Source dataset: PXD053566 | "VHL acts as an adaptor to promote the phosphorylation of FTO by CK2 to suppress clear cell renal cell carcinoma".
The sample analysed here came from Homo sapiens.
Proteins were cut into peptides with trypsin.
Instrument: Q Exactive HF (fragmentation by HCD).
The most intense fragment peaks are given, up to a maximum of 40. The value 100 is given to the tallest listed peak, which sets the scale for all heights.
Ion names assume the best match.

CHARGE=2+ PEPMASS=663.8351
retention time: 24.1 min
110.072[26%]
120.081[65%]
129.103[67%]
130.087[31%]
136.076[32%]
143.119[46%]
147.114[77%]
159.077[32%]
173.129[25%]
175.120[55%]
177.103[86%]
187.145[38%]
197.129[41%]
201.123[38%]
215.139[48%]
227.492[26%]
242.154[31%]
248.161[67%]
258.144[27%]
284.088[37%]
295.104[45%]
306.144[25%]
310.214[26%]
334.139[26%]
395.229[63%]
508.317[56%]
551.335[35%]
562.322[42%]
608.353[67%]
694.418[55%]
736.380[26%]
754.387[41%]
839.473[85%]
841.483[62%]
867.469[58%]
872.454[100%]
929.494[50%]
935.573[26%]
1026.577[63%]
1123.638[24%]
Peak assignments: 147.114 = y(1) +K, 248.161 = y(2) +T, 395.229 = y(3) +F, 508.317 = y(4) +L, 694.418 = y(6) +SV, 841.483 = y(7) +F, 1026.577 = y(9) +GQ, 129.103 = y(1)-H2O, 130.087 = y(1)-NH3, 284.088 = b(2)-NH3, 120.081 = immonium F
Matches:
#1 QD(cam)GQFSVLFTK: 65%
#2 (cam)-QDGQFSVLFTK: 10%